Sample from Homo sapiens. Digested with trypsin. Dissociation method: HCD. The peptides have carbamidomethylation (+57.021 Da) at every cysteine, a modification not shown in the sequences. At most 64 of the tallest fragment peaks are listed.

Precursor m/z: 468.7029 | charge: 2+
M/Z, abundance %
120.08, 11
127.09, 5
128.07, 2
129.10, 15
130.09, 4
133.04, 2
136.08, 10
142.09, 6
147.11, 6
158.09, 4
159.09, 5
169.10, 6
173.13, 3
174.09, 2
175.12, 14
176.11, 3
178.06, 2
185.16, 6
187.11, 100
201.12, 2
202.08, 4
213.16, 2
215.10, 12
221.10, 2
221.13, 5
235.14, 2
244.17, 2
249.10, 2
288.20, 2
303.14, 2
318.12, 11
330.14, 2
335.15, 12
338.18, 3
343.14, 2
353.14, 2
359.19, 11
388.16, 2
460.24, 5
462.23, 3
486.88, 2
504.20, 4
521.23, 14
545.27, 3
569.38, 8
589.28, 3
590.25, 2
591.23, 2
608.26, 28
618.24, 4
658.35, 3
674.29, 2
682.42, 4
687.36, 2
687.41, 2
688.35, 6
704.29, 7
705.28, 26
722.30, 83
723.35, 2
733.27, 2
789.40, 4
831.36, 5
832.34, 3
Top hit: DVNSWCR (confidence 99%)
Molecular formula: C38H57N13O13S
Mass error: -0.8 ppm
Matched intensity: 65%
From protein: Diacylglycerol O-acyltransferase 1 (DGAT1, O75907)
Position in protein: 213-219
Neutral mass: 935.391 Da
Peak annotations: C(cam) immonium (133.04), y1-17 (158.09), W immonium (159.09), int. NS-28 (174.09), y1 (175.12), a2 (187.11), int. NS (202.08), b2 (215.10), y2-17 (318.12), y2 (335.15), y5-17(2+) (353.14), int. NSW (388.16), y3-17 (504.20), y3 (521.23), y4-18 (590.25), y4-17 (591.23), y4 (608.26), y5-18 (704.29), y5-17 (705.28), y5 (722.30)